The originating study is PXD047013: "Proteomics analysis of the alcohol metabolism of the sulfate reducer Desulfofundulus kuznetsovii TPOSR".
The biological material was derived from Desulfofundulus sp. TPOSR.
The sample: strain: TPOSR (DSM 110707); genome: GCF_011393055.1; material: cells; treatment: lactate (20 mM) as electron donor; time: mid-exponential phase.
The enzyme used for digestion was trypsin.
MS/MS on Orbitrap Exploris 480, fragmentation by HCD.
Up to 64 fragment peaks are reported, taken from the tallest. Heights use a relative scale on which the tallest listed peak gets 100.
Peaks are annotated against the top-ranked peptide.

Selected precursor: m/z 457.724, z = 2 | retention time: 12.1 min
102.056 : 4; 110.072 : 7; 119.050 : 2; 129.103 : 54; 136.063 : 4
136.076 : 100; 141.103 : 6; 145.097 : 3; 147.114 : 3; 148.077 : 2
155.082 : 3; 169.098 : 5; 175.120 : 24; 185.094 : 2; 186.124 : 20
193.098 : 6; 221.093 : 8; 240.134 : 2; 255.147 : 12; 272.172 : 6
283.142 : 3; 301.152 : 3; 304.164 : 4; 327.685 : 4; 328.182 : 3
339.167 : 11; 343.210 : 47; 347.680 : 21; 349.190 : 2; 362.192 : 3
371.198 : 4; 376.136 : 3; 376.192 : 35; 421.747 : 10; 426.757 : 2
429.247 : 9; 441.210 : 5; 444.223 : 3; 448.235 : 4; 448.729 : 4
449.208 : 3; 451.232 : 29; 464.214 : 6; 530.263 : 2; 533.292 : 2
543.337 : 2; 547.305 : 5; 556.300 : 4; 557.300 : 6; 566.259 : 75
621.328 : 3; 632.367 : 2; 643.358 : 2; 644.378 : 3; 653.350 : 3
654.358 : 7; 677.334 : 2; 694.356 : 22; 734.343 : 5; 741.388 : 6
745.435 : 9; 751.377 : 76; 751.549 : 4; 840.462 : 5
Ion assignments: E immonium (102.06), Y immonium (136.08), y1 (175.12), GK internal (186.12), a2 (193.10), b2 (221.09), GKD internal (301.15), y2 (304.16), y5-NH3(2+) (339.17), y5(2+) (347.68), b3 (349.19), y6(2+) (376.19), precursor-NH3(2+) (449.21), y3 (451.23), b4 (464.21), y4 (566.26), y5-NH3 (677.33), y5 (694.36), y6-NH3 (734.34), y6 (751.38)
Peptide: YGKDFER
Est. probability: 99%
Modified residues: none | Backbone bonds with an ion: 6 of 6 | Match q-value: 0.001 | Neutral mass: 913.433 Da | Termini: one end was not made by the enzyme